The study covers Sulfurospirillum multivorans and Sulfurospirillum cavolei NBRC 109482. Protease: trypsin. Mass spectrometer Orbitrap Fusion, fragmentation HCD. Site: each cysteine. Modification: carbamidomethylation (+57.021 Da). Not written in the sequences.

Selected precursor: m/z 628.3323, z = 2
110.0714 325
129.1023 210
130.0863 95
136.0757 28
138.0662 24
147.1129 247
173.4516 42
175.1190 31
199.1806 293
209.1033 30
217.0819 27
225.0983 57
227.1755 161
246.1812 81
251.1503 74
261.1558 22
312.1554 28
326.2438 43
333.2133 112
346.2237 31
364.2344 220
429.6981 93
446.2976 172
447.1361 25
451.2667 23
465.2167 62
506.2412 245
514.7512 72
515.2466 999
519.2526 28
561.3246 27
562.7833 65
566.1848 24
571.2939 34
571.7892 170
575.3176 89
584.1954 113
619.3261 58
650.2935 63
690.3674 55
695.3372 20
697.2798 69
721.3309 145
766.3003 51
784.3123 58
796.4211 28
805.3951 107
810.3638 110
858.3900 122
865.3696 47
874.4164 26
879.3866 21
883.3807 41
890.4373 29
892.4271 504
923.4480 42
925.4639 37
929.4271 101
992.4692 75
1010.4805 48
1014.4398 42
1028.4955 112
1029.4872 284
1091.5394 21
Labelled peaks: immonium H = 110.0714 | y1-H2O = 129.1023 | y1-NH3 = 130.0863 | y1 = 147.1129 | a2 = 199.1806 | int(HS) = 225.0983 | b2 = 227.1755 | y2 = 246.1812 | int(LH) = 251.1503 | y3 = 333.2133 | b3-H2O = 346.2237 | b3 = 364.2344 | y4 = 446.2976 | int(SDED) = 447.1361 | b4 = 451.2667 | y9-H2O++ = 506.2412 | y9++ = 515.2466 | y5 = 561.3246 | y10-H2O++ = 562.7833 | y10++ = 571.7892 | precursor-H2O++ = 619.3261 | y6 = 690.3674 | b6 = 695.3372 | y7 = 805.3951 | b7 = 810.3638 | y8-H2O = 874.4164 | y8 = 892.4271 | b8 = 923.4480 | b9-H2O = 992.4692 | b9 = 1010.4805 | y9 = 1029.4872 | b10-H2O = 1091.5394
Candidate: ILHSDEDISVK
Est. probability: 99%
Modifications: none
Elemental formula: C54H90N14O20
Mass error: +3.6 ppm
Bonds covered: 10 of 10
Source protein: RND efflux system, inner membrane transporter CmeB (SMUL_1360, A0AA86AKY8)
Position in protein: 421-431
Order taken from the database: none